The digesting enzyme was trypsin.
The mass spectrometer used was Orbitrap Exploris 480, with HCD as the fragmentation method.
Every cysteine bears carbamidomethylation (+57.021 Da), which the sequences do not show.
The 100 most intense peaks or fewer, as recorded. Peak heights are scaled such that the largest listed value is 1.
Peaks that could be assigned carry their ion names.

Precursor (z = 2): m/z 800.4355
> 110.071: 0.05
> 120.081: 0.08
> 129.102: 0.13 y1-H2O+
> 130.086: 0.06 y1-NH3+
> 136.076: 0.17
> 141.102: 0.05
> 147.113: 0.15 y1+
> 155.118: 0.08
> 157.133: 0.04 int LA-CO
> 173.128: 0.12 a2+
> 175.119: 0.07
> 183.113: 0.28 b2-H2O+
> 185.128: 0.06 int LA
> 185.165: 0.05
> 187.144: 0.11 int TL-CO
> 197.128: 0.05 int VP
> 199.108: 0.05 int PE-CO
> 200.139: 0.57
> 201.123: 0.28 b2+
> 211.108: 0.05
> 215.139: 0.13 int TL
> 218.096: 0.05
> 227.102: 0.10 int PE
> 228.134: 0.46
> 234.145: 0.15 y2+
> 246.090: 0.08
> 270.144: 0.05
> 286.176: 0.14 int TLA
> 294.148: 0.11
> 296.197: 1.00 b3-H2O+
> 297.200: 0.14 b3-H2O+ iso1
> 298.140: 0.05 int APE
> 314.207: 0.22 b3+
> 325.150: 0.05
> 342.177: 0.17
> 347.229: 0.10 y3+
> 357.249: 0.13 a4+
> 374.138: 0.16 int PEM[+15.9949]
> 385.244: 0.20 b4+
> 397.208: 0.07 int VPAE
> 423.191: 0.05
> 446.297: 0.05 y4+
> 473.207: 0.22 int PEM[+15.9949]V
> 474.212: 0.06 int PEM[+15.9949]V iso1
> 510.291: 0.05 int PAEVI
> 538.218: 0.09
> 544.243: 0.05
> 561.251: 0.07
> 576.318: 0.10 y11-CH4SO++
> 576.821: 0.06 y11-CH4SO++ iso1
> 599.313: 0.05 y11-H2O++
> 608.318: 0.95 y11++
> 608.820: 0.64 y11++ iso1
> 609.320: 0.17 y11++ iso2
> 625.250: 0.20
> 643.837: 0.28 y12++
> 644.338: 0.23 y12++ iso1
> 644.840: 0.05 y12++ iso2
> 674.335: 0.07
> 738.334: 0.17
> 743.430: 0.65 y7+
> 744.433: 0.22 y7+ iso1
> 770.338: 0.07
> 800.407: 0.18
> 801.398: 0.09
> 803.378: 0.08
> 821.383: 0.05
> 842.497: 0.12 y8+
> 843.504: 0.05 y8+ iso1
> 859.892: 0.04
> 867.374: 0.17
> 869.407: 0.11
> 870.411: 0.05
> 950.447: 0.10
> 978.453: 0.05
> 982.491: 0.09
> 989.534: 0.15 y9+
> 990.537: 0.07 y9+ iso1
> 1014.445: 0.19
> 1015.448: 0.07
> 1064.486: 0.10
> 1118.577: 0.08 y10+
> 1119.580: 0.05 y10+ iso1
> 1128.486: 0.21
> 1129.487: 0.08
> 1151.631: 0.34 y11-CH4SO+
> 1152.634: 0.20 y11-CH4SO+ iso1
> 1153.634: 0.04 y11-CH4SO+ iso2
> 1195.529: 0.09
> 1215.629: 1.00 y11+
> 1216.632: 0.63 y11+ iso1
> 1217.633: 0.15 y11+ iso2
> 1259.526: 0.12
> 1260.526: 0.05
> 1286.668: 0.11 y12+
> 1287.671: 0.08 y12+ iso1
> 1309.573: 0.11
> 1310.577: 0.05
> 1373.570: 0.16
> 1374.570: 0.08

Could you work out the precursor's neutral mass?
1598.856 Da, where the mass equals 2 times (m/z − 1.00728).

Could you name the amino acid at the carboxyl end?
The residue is lysine (K).

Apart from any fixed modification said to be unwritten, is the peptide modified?
Yes, it has oxidation on M7.

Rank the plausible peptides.
  VTLAPEM[+15.9949]VPAEVISK (almost certain, 99%)
Likely co-fragmented peptide: NLNMNFELSDEM[+15.9949]K, 2+, precursor 800.85. Ions: b2+ 228.134, y2+ 294.148, b3+ 342.177, y3+ 423.191, y4+ 538.218, y5+ 625.250, y6+ 738.334, y7+ 867.374, y8+ 1014.445, y9+ 1128.486, y10+ 1259.526, y11+ 1373.570